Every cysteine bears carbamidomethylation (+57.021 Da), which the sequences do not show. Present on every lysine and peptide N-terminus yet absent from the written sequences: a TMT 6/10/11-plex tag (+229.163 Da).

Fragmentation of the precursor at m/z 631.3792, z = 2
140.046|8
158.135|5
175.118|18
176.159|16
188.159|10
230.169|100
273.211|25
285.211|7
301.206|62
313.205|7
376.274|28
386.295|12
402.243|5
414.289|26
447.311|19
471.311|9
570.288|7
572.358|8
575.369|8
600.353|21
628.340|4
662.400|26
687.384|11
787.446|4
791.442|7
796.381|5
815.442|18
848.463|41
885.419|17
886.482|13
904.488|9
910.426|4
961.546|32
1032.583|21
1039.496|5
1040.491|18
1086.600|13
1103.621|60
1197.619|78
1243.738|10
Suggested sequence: AIGESQAK
Match probability: 99%
Modified residues: only the fixed ones
Precursor mass error: -0.4 ppm
Explained intensity: 59%
Cleavages seen: 7 of 7
Taxon: Nematostella vectensis
What each peak is: 376.274 (y1), 447.311 (y2), 575.369 (y3), 662.400 (y4), 791.442 (y5), 848.463 (y6), 961.546 (y7), 301.206 (b1), 414.289 (b2), 471.311 (b3), 600.353 (b4), 687.384 (b5), 815.442 (b6), 886.482 (b7), 273.211 (a1), 386.295 (a2), 572.358 (a4), 787.446 (a6), 230.169 (tag ion)

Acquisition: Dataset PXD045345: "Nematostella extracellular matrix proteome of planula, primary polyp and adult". The sample is from Nematostella vectensis. Conditions of this sample: material: decellularized mesoglea (extracellular matrix). Digestion was done with trypsin. Instrument used: Q Exactive.